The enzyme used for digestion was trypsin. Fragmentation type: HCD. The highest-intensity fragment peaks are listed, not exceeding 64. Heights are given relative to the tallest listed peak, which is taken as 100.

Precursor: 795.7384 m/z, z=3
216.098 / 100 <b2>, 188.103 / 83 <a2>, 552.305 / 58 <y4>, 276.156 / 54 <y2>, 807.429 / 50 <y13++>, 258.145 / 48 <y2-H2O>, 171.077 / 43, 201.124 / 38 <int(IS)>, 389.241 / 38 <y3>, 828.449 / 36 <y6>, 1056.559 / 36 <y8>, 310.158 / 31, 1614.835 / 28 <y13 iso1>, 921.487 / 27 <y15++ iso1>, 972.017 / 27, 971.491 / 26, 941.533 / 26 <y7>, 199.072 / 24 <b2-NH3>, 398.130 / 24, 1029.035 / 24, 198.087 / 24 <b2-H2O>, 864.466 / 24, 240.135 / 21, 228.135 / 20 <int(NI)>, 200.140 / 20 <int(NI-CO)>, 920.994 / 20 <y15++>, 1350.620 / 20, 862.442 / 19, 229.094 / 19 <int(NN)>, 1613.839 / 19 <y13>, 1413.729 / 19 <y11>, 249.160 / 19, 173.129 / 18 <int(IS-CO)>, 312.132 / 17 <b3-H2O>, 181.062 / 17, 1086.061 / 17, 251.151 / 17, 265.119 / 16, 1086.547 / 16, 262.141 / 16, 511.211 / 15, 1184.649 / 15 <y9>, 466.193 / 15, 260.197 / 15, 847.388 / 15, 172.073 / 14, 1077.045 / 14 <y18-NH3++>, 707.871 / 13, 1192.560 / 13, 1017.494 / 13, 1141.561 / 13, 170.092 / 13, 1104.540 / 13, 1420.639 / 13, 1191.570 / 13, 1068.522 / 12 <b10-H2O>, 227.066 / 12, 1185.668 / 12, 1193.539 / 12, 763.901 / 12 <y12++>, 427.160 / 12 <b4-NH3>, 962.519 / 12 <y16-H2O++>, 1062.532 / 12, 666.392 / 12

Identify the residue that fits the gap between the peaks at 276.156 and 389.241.
A gap of 113.085 fits leucine or isoleucine (L/I), residue mass 113.084.

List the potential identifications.
NTNNTNISLNDKDIYIYIEK
Confidence: near certain

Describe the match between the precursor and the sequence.
Error +3.1 ppm vs. calculated m/z 795.7359.